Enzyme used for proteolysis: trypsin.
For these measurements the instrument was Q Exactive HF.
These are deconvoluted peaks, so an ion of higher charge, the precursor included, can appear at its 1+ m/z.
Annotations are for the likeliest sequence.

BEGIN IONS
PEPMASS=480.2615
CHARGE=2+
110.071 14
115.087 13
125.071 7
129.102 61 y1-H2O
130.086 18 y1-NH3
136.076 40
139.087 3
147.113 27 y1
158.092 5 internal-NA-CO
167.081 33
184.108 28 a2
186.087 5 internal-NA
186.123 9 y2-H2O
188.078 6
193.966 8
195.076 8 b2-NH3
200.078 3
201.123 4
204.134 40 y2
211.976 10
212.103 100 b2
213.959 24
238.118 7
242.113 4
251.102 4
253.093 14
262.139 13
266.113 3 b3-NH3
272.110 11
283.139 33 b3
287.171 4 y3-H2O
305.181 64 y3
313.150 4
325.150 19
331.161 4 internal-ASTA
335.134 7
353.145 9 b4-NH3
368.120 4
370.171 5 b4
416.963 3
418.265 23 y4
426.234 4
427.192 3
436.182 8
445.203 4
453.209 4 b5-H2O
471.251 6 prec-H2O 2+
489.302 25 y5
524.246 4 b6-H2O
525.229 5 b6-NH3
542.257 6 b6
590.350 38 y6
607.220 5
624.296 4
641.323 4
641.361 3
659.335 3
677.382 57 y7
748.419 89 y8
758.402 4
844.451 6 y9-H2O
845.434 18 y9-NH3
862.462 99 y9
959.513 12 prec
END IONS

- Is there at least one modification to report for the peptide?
  The answer is no.

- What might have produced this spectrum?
  1) PNASTALTGK - almost certain

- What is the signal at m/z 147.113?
  Ion y1 is the peak at m/z 147.113: the last residue (K), charge 1+.

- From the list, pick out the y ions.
  y1, y2, y3, y4, y5, y6, y7, y8 and y9.

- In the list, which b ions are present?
  b2, b3, b4 and b6.